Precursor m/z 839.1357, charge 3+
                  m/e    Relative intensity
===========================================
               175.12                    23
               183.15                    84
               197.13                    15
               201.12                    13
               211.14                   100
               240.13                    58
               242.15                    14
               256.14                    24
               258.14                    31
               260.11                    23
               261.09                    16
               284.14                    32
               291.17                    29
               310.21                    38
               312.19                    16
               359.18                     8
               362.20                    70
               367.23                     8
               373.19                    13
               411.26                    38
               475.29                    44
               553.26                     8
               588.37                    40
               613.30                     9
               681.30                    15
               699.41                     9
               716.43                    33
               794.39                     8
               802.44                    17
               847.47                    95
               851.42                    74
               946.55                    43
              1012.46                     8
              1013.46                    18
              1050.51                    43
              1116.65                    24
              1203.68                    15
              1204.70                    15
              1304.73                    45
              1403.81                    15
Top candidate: GTVMELGITPIVTSGLVMQLLAGSK
How sure: 0.99
PTMs: none
Molecular formula: C111H195N27O34S2
Error: +2.0 ppm
Intensity explained: 75%
Bonds covered: 12 of 24
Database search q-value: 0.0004
Measured neutral mass: 2514.385 Da
Fragment ions: y3 = 291.17; y4 = 362.20; y5 = 475.29; y6 = 588.37; y7 = 716.43; y8 = 847.47; y9 = 946.55; y11 = 1116.65; y12 = 1203.68; y13 = 1304.73; y14 = 1403.81; b3 = 258.14; y7-NH3 = 699.41; b3-H2O = 240.13; b6-H2O = 613.30; internal PI-CO = 183.15; internal TV = 201.12; internal PI = 211.14; internal QL = 242.15; internal MQ = 260.11; internal ME = 261.09; internal PIV = 310.21; internal ITP = 312.19; internal VMQ = 359.18; internal MQL = 373.19; internal TPIV = 411.26

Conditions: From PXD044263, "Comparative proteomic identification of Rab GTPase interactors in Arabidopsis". Species sampled: Arabidopsis thaliana. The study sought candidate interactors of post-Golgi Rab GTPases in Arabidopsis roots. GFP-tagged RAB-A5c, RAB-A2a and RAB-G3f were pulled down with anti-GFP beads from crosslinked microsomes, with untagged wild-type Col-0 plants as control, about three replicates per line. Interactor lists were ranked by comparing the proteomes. Experimental condition: strain: Col-0; material: roots; treatment: naphthyl acetic acid; dose: 5 µM; time: 3 days after treatment (17 days growth); medium: 0.3x Murashige and Skoog, 1% sucrose, liquid; extract: anti-GFP co-immunoprecipitation of crosslinked microsomes. Protein cleavage by trypsin. Run on Q Exactive.